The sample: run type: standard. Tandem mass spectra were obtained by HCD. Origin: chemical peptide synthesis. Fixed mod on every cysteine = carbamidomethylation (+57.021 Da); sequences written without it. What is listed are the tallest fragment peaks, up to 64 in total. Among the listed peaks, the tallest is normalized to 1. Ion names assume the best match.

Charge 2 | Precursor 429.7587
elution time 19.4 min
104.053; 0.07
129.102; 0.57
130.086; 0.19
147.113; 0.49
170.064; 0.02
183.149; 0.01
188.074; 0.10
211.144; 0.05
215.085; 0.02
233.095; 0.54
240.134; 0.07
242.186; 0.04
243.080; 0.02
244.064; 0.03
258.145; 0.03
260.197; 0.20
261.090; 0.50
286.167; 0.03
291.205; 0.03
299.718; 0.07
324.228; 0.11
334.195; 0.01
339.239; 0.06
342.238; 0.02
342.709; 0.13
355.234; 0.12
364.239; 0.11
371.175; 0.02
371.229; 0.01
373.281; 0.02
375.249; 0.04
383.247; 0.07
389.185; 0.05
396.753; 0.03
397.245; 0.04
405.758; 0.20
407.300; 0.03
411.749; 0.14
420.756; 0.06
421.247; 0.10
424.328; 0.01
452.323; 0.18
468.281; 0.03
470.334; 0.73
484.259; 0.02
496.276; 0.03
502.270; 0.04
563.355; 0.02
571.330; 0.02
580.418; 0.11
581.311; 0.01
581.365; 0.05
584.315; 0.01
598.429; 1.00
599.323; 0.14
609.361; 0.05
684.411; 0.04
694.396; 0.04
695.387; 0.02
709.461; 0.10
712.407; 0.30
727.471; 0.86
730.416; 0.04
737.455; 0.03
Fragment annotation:
imm M	104.053
y1-18	129.102
y1-17	130.086
y1	147.113
internal PI-28	183.149
internal PI	211.144
a2	233.095
internal EK-18	240.134
y2-18	242.186
b2-18	243.080
internal EK	258.145
y2	260.197
b2	261.090
y5-17^2+	291.205
y5^2+	299.718
internal PIL	324.228
internal KPI	339.239
y6-18^2+	355.234
y6^2+	364.239
b3-18	371.175
y3	373.281
b3	389.185
prec-18^2+	420.756
prec-17^2+	421.247
y4-18	452.323
internal EKPI	468.281
y4	470.334
a5	571.330
b5-18	581.311
y5	598.429
b5	599.323
a6	684.411
b6-18	694.396
y6-18	709.461
b6	712.407
y6	727.471
Matches:
1. MEKPILK (prob. 99%)
Modifications: none; Molecular formula: C39H71N9O10S; Theoretical neutral mass: 857.5045 Da; Mass error: -1.9 ppm; Backbone bonds with an ion: 6 of 6; Neutral mass: 857.503 Da; Order not shown by the fragments: none